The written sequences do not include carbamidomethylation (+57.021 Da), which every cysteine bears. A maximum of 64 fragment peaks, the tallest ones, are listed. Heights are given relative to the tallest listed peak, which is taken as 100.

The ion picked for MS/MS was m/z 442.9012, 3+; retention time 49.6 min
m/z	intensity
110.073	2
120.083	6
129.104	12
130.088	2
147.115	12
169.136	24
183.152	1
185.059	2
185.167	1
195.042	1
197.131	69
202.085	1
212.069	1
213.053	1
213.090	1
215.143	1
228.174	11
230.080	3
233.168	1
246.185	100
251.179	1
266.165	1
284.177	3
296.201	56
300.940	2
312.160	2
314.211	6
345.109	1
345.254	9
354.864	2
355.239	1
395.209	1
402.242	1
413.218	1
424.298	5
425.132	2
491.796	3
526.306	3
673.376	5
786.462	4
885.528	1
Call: DNDPVLFLEHK
Assignment confidence: 0.90
Mods: none
Mass error: +15.2 ppm
Cleavages seen: 9 of 10
From protein: Alpha-ketoacid dehydrogenase subunit beta (CNY62_01965, A0A1D2K762)
Taxon: Brochothrix thermosphacta
Residues the ladder does not order: D1-N2
Fragment ions: 147.12 is y1 | 129.10 is y1-H2O | 120.08 is immonium F | 673.38 is y5 | 786.46 is y6 | 526.31 is y4 | 284.18 is y2 | 230.08 is b2 | 491.80 is y8++ | 130.09 is y1-NH3 | 110.07 is immonium H | 425.13 is b4-NH3 | 413.22 is y3 | 213.05 is b2-NH3 | 266.17 is y2-H2O | 212.07 is b2-H2O | 202.09 is a2 | 345.11 is b3 | 885.53 is y7 | 395.21 is y3-H2O

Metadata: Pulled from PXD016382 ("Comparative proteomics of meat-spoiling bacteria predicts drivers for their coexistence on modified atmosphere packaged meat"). Recorded for this sample: material: bacterial cells; medium: meat simulation medium; time: exponential growth phase. Protease for the digest: trypsin. Fragmentation was carried out by HCD, with Q Exactive HF-X as the instrument.